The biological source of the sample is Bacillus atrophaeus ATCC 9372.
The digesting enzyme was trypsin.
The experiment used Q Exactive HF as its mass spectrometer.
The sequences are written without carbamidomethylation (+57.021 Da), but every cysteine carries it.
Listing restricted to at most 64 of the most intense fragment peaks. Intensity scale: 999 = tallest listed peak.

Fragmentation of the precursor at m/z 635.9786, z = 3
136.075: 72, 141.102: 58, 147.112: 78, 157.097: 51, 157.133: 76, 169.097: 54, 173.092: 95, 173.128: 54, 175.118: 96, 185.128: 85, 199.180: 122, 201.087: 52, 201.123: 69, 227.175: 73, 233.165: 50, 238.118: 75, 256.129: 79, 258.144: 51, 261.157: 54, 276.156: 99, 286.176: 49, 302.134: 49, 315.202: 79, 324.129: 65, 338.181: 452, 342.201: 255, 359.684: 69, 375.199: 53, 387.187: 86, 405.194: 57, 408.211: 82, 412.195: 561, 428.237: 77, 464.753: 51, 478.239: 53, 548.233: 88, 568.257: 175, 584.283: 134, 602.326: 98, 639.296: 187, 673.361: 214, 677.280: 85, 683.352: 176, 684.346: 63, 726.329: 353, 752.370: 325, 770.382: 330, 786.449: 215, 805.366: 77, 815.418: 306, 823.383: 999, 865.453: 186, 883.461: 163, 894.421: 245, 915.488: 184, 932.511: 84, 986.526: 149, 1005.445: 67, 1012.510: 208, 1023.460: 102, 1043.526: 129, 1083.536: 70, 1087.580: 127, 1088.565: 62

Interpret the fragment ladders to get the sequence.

Precursor (3+) at m/z 635.9786: neutral mass 1904.914 Da.

y series from the C-terminal end, starting value H2O + H+ (19.018):
y1 147.112: +128.094 = K
y2 276.156: +129.044 = E
y3 405.194: +129.038 = E
y4 568.257: +163.063 = Y
y5 639.296: +71.039 = A
y6 726.329: +87.033 = S
y7 823.383: +97.054 = P
y8 894.421: +71.038 = A
y9 1023.460: +129.039 = E
Taking the last y ion from MH+ leaves 882.46 = a gap of unknown composition

The b series goes from the N-terminus, and its starting value is a proton (1.007):
b2 261.157: +260.150 = possibly F + L/I
b(n) 584.283: +323.126 = possibly H + W
b(n) 683.352: +99.069 = V
b(n) 770.382: +87.030 = S
b(n) 883.461: +113.079 = L/I
b(n) 1012.510: +129.049 = E
b(n) 1083.536: +71.026 = A

Sequence with mass gaps: <gap 260.150><gap 323.126>VSLEAPSAYEEK. L = Leu or Ile.

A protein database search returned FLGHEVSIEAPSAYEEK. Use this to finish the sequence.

260.150 Da is FL, whose residues add up to 260.152.
323.126 Da is GHE, whose residues add up to 323.123.
The peptide's calculated mass is 1904.916 Da.

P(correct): 0.99
Annotation: 823.38 y7, 412.20 y7^2, 726.33 y6, 770.38 b7, 752.37 b7-H2O, 894.42 y8, 1012.51 b9, 639.30 y5, 865.45 b8-H2O, 683.35 b6, 568.26 y4, 883.46 b8, 584.28 b5, 1023.46 y9, 276.16 y2, 173.09 internal-EA-CO, 548.23 internal-PSAYE, 387.19 y3-H2O, 677.28 internal-PSAYEE, 256.13 internal-APS, 147.11 y1, 805.37 y7-H2O, 238.12 internal-APS-H2O, 136.08 imm Y, 1083.54 b10, 201.12 internal-SI, 1005.45 y9-H2O, 324.13 internal-GHE, 141.10 internal-AP-CO, 405.19 y3, 173.13 internal-SI-CO, 261.16 b2, 169.10 internal-AP, 201.09 internal-EA, 258.14 y2-H2O, 233.17 a2
Further peaks fit a co-eluting peptide: IATAELANIAER [z=2] - 175.12 y1, 185.13 b2, 286.18 b3, 375.20 y3, 602.33 y5, 673.36 y6, 786.45 y7, 915.49 y8, 986.53 y9